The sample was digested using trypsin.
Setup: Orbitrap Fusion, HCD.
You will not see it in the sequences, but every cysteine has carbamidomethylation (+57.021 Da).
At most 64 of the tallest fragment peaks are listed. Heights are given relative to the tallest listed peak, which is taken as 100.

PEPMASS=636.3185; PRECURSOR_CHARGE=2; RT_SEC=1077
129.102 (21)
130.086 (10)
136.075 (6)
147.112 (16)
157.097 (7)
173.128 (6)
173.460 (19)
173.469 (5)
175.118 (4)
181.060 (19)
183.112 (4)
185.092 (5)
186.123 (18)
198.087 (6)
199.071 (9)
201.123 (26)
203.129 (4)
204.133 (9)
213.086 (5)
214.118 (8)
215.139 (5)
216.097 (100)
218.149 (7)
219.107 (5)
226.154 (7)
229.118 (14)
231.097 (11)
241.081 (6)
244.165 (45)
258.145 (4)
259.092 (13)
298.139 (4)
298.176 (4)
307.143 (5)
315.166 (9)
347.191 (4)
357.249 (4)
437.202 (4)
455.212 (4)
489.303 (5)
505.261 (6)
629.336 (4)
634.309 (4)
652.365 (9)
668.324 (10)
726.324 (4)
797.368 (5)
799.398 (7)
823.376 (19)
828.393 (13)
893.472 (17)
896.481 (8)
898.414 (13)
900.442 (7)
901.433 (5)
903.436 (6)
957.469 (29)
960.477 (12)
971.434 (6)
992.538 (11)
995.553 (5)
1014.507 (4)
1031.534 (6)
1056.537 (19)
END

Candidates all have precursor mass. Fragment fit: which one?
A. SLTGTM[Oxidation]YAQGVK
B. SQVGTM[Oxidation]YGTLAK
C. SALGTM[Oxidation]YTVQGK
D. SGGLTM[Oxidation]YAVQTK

B, which is SQVGTM[Oxidation]YGTLAK. Looking at matched b and y ions, we get 2 for A, 10 for B, 2 for C and 4 for D.

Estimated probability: 99%
Fragment ions: y1-H2O = 129.102; y1-NH3 = 130.086; imm Y = 136.075; y1 = 147.112; b2-H2O = 198.087; b2-NH3 = 199.071; y2-NH3 = 201.123; b2 = 216.097; y2 = 218.149; internal-VGT = 258.145; b3-NH3 = 298.139; b3 = 315.166; y5 = 489.303; y6 = 652.365; y7 = 799.398; y9-CH4SO = 893.472; y8 = 900.442; y9 = 957.469; y10-CH4SO = 992.538; y10 = 1056.537